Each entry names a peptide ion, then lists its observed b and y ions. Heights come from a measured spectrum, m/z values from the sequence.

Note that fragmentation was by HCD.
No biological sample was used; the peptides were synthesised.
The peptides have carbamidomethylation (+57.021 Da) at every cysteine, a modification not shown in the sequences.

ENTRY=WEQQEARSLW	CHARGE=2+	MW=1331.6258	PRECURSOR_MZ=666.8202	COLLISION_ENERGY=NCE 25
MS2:
205.097 | 60% y1
316.129 | 51% b2
318.181 | 14% y2
405.213 | 5% y3
444.188 | 16% b3
464.717 | 6% b7(2+)
508.233 | 19% b8(2+)
509.259 | 22% y8(2+)
561.314 | 21% y4
564.775 | 23% b9(2+)
572.246 | 6% b4
573.781 | 4% y9(2+)
632.352 | 32% y5
701.289 | 10% b5
761.394 | 45% y6
772.326 | 5% b6
889.453 | 60% y7
928.427 | 11% b7
1015.459 | 21% b8
1017.511 | 100% y8
1128.543 | 53% b9
1146.554 | 35% y9
$$$$

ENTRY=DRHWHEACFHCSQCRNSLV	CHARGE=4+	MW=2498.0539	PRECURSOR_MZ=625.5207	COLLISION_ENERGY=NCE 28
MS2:
118.086 | 50% y1
205.101 | 5% b3(2+)
231.170 | 11% y2
366.670 | 32% b5(2+)
409.194 | 23% b3
431.191 | 35% b6(2+)
459.528 | 17% b10(3+)
512.872 | 21% b11(3+)
541.882 | 12% b12(3+)
546.725 | 21% b8(2+)
562.253 | 11% y9(2+)
588.346 | 7% y5
595.274 | 24% b4
635.603 | 21% y15(3+)
688.789 | 21% b10(2+)
689.946 | 11% b15(3+)
697.630 | 10% y16(3+)
727.960 | 6% b16(3+)
756.971 | 100% b17(3+)
784.332 | 11% y12(2+)
794.666 | 39% b18(3+)
819.850 | 31% y13(2+)
884.372 | 44% y14(2+)
952.901 | 11% y15(2+)
963.468 | 29% y8
1123.498 | 17% y9
$$$$

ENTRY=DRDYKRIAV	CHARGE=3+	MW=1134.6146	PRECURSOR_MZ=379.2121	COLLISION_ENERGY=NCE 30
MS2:
118.086 | 18% y1
189.123 | 7% y2
272.135 | 16% b2
293.705 | 3% y5(2+)
375.237 | 51% y6(2+)
387.162 | 100% b3
417.714 | 22% b6(2+)
458.309 | 23% y4
474.257 | 9% b7(2+)
509.775 | 15% b8(2+)
586.404 | 22% y5
$$$$

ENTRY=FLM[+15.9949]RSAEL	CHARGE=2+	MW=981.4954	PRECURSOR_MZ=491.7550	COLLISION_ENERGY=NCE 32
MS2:
132.102 | 47% y1
261.160 | 11% b2
408.195 | 3% b3
418.221 | 4% y7(2+)
426.208 | 5% b7(2+)
564.296 | 6% b4
575.315 | 22% y5
651.328 | 9% b5
722.350 | 100% y6
835.434 | 29% y7
851.408 | 37% b7
$$$$

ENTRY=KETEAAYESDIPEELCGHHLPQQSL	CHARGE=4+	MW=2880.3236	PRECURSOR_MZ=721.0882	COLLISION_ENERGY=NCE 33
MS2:
110.071 | 5% Imm-H
132.102 | 14% y1
219.134 | 19% y2
258.145 | 6% b2
280.140 | 1% b5(2+)
315.658 | 2% b6(2+)
347.193 | 13% y3
359.193 | 4% b3
397.190 | 3% b7(2+)
461.711 | 5% b8(2+)
475.251 | 3% y4
488.235 | 8% b4
505.227 | 4% b9(2+)
548.931 | 2% y14(3+)
559.272 | 23% b5
572.304 | 61% y5
630.309 | 91% b6
645.325 | 1% y11(2+)
685.388 | 8% y6
709.846 | 4% y12(2+)
774.367 | 4% y13(2+)
793.373 | 45% b7
822.447 | 6% y7
822.894 | 100% y14(2+)
879.436 | 8% y15(2+)
922.415 | 18% b8
933.409 | 2% b16(2+)
936.949 | 4% y16(2+)
959.506 | 2% y8
980.465 | 11% y17(2+)
1016.527 | 6% y9
1044.986 | 3% y18(2+)
1124.474 | 42% b10
1176.558 | 4% y10
1237.558 | 4% b11
1289.642 | 3% y11
$$$$

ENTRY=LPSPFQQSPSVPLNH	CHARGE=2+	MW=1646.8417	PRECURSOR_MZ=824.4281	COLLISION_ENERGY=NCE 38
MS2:
156.077 | 77% y1
211.144 | 31% b2
270.120 | 59% y2
298.176 | 10% b3
383.204 | 9% y3
395.229 | 2% b4
480.257 | 100% y4
542.297 | 3% b5
579.325 | 4% y5
627.317 | 1% y11(2+)
666.357 | 2% y6
670.356 | 4% b6
675.844 | 2% y12(2+)
763.410 | 12% y7
798.414 | 4% b7
850.442 | 6% y8
885.446 | 5% b8
1069.531 | 3% b10
1168.600 | 3% b11
1350.680 | 1% y12
1437.712 | 1% y13
$$$$

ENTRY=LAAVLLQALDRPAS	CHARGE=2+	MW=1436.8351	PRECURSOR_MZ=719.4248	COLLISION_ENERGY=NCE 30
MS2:
185.128 | 44% b2
256.166 | 100% b3
274.140 | 28% y3
355.234 | 88% b4
429.227 | 3% y8(2+)
430.241 | 33% y4
468.318 | 58% b5
485.769 | 3% y9(2+)
542.311 | 2% y10(2+)
545.268 | 38% y5
581.402 | 14% b6
582.859 | 3% b11(2+)
591.846 | 1% y11(2+)
627.364 | 1% y12(2+)
658.352 | 45% y6
709.461 | 6% b7
729.389 | 77% y7
780.498 | 8% b8
857.448 | 97% y8
893.582 | 1% b9
970.532 | 99% y9
1083.616 | 77% y10
1164.710 | 21% b11
1182.684 | 13% y11
1253.721 | 11% y12
1324.758 | 3% y13
$$$$

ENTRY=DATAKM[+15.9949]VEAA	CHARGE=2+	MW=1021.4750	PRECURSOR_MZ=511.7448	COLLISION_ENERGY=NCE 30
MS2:
161.092 | 100% y2
187.071 | 51% b2
288.119 | 24% b3
290.135 | 6% y3
317.647 | 9% b6(2+)
359.156 | 12% b4
367.181 | 6% b7(2+)
431.702 | 18% b8(2+)
467.221 | 10% b9(2+)
487.251 | 15% b5
634.286 | 27% b6
664.333 | 19% y6
733.355 | 40% b7
735.371 | 13% y7
836.418 | 18% y8
862.398 | 75% b8
933.435 | 29% b9
$$$$

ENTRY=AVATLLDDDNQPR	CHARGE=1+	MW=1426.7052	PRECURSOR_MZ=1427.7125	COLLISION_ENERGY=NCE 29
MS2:
272.172 | 17% y2
400.230 | 5% y3
514.273 | 100% y4
629.300 | 64% y5
744.327 | 82% y6
859.354 | 5% y7
1085.522 | 4% y9
1156.548 | 13% b11
$$$$

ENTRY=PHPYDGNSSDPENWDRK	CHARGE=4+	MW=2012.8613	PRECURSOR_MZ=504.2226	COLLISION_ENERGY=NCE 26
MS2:
147.113 | 1% y1
152.111 | 3% y2(2+)
235.119 | 39% b2
303.214 | 7% y2
305.635 | 12% b5(2+)
315.491 | 4% y7(3+)
334.145 | 6% b6(2+)
359.685 | 2% y5(2+)
391.167 | 7% b7(2+)
418.241 | 4% y3
424.206 | 1% y6(2+)
434.683 | 4% b8(2+)
472.733 | 100% y7(2+)
495.235 | 12% b4
530.246 | 30% y8(2+)
573.762 | 27% y9(2+)
593.924 | 3% y15(3+)
604.320 | 5% y4
610.262 | 8% b5
617.278 | 34% y10(2+)
667.283 | 14% b6
674.300 | 7% y11(2+)
702.811 | 5% y12(2+)
718.363 | 7% y5
760.324 | 3% y13(2+)
781.326 | 9% b7
847.406 | 3% y6
944.458 | 9% y7
$$$$

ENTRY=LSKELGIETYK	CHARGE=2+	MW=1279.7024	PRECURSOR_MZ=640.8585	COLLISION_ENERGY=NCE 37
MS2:
147.113 | 52% y1
201.123 | 19% b2
310.176 | 50% y2
371.229 | 6% b7(2+)
411.224 | 63% y3
458.261 | 40% b4
540.266 | 47% y4
540.800 | 29% y9(2+)
571.345 | 4% b5
584.316 | 17% y10(2+)
628.366 | 7% b6
653.350 | 13% y5
710.372 | 96% y6
823.456 | 100% y7
952.499 | 99% y8
1080.594 | 25% y9
1167.626 | 9% y10
$$$$

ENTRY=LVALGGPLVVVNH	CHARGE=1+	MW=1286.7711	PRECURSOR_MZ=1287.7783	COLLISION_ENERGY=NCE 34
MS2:
156.077 | 61% y1
213.160 | 35% b2
270.120 | 84% y2
284.197 | 62% b3
369.188 | 48% y3
397.281 | 15% b4
454.302 | 9% b5
468.257 | 65% y4
511.324 | 36% b6
567.325 | 35% y5
608.377 | 100% b7
721.461 | 70% b8
777.462 | 24% y7
820.529 | 61% b9
834.483 | 20% y8
891.505 | 21% y9
919.598 | 23% b10
1075.626 | 14% y11
$$$$

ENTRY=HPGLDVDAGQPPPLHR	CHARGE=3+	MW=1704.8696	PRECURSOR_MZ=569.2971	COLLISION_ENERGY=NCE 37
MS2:
175.119 | 20% y1
235.119 | 32% b2
261.661 | 9% y4(2+)
292.140 | 1% b3
310.187 | 44% y5(2+)
312.178 | 4% y2
358.714 | 26% y6(2+)
367.677 | 5% b7(2+)
403.196 | 3% b8(2+)
425.262 | 3% y3
520.251 | 14% b5
522.315 | 47% y4
619.367 | 61% y5
716.420 | 100% y6
734.347 | 39% b7
805.384 | 14% b8
862.405 | 13% b9
901.500 | 2% y8
990.464 | 10% b10
1087.564 | 1% y10
$$$$